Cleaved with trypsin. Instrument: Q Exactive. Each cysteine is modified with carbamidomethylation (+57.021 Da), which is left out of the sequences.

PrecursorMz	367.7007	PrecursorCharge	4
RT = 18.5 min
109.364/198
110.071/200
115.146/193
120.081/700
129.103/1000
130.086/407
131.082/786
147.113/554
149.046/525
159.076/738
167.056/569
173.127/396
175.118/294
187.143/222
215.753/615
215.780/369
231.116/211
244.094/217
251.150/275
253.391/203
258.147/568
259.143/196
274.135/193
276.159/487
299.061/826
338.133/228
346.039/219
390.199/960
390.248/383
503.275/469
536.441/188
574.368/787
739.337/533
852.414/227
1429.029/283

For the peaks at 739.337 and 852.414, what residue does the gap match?
The spacing of 113.077 matches leucine or isoleucine (L/I), whose residue mass is 113.084.

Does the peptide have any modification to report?
No modifications to list.

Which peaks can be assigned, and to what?
147.113 y1 +K, 276.159 y2 +E, 390.199 y3 +N, 503.275 y4 +L, 739.337 b7, 852.414 b8 +I, 129.103 y1-H2O, 130.086 y1-NH3, 258.147 y2-H2O, 110.071 imm. H

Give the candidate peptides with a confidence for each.
1. AKEDHSAILLNEK 0.99

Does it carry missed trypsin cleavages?
Count: 1. Location: after K2.